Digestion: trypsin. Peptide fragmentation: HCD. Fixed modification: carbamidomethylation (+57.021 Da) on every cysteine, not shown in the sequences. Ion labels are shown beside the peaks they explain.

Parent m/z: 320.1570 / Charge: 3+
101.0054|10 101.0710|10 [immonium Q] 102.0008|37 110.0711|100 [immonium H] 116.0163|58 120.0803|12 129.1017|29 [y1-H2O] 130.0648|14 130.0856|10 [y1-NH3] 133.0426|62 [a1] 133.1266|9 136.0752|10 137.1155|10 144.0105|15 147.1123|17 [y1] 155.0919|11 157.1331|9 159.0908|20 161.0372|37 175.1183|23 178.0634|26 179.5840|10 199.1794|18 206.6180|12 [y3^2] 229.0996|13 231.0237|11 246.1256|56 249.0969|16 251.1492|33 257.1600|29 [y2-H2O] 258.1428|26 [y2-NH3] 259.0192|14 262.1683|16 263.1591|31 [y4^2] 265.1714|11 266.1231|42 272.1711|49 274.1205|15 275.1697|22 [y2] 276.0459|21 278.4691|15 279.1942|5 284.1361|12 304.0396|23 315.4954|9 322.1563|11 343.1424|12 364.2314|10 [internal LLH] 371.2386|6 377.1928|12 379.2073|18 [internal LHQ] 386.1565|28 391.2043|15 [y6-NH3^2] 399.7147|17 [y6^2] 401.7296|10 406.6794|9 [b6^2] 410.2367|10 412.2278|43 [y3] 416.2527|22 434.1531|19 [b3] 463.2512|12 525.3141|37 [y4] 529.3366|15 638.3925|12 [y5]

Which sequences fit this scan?
CCLLHQK (prob. 0.99)

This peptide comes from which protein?
Rab3 GTPase-activating protein catalytic subunit (RAB3GAP1, Q15042), residues 510 to 516.